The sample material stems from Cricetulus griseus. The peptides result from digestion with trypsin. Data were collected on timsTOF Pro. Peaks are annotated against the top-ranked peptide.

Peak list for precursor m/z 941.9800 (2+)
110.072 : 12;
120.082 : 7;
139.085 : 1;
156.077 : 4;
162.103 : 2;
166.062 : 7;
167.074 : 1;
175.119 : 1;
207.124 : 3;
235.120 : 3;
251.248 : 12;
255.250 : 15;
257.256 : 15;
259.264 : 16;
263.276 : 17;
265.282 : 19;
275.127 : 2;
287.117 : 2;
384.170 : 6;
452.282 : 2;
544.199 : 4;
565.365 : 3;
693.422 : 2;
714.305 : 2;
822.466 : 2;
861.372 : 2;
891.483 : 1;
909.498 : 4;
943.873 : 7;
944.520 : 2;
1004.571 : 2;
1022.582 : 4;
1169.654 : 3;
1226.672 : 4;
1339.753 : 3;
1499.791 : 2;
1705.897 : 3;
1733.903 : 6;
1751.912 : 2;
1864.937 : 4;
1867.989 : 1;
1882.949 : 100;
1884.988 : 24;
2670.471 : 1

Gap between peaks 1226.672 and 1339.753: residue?
The gap comes to 113.081. The residue that fits is leucine or isoleucine (L/I), residue mass 113.084.

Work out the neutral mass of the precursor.
It is 1881.945 Da, since (m/z − 1.00728) × 2 gives that value.

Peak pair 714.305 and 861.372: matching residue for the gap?
Taking the difference yields 147.067, in agreement with phenylalanine (F), residue mass 147.068.

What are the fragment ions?
110.072 is Imm-H; 120.082 is Imm-F; 287.117 is y2; 384.170 is y3; 452.282 is b1; 544.199 is y4; 565.365 is b2; 693.422 is b3; 714.305 is y6; 822.466 is b4; 861.372 is y7; 891.483 is b5-H2O; 909.498 is b5; 1004.571 is b6-H2O; 1022.582 is b6; 1169.654 is b7; 1226.672 is b8; 1339.753 is b9; 1499.791 is b10; 1705.897 is a12; 1733.903 is b12; 1882.949 is prec

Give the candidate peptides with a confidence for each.
(+304.21)-FIQESIFGIC(+57.02)PHM (99%)

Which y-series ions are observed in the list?
y2, y3, y4, y6 and y7.